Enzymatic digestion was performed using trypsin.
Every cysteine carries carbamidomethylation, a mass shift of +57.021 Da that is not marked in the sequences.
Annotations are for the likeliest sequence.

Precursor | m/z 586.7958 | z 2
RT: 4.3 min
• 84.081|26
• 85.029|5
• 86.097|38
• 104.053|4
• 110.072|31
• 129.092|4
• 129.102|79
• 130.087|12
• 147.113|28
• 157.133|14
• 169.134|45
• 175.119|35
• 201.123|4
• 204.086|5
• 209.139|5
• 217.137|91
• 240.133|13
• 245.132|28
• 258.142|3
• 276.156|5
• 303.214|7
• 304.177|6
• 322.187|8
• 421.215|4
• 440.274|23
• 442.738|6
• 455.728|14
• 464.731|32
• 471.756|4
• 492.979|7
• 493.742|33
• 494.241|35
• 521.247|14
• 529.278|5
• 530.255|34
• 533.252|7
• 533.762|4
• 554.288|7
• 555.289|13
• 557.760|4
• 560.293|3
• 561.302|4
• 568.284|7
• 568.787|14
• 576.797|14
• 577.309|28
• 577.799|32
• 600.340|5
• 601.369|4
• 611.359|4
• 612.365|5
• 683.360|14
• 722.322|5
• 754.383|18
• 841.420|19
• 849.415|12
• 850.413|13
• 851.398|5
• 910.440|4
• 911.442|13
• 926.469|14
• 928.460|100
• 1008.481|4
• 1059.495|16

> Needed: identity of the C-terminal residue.
R, that is, arginine.

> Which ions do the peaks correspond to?
175.119 y1 +R | 303.214 y2 +K | 440.274 y3 +H | 555.289 y4 +D | 683.360 y5 +Q | 754.383 y6 +A | 841.420 y7 +S | 421.215 y7 2+ | 928.460 y8 +S | 464.731 y8 2+ | 1059.495 y9 +M | 530.255 y9 2+ | 245.132 b2 +IM | 910.440 y8-H2O | 911.442 y8-NH3 | 455.728 y8-H2O 2+ | 521.247 y9-H2O 2+ | 217.137 a2 | 577.799 precursor-H2O 2+ | 84.081 K-NH3 immonium | 86.097 L/I immonium | 104.053 M immonium | 110.072 H immonium

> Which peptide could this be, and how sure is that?
- IMSSAQDHKR, firm

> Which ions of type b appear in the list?
b2.

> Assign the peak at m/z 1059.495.
The peak at m/z 1059.495 is assigned to y9, which represents the last 9 residues (MSSAQDHKR), charge 1+.

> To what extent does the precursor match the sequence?
Error +0.2 ppm vs. calculated m/z 586.7957.